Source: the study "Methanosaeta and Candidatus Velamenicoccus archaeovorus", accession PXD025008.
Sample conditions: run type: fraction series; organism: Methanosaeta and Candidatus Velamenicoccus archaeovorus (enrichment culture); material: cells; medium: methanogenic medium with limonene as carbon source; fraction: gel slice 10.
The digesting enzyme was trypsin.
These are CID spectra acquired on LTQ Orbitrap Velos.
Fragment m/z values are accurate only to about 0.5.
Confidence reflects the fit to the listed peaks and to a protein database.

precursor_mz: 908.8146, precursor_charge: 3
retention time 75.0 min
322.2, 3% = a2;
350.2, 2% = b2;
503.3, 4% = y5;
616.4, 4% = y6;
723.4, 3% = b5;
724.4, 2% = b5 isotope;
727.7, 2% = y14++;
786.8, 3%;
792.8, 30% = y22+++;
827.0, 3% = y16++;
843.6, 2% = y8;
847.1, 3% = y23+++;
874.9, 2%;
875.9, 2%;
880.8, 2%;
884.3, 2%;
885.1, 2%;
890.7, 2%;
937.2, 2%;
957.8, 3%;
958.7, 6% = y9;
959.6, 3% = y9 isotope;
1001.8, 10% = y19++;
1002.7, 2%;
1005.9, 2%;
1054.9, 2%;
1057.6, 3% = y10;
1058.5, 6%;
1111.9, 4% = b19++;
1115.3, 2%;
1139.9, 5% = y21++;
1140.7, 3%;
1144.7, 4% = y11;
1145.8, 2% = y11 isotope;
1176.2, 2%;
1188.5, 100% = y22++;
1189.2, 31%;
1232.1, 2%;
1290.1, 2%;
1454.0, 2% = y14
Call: WYPYISFDAKPVLSVDQVIGAIDK (firm)
Modifications: none
Elemental formula: C130H194N28O36
Share of listed intensity explained: 73%
Bond coverage: 12 of 23
Precursor neutral mass: 2723.422 Da
Residues whose order the peaks leave open: Y4-I5, S6-D8, A9-K10, P11-L13, Q17-V18, G20-K24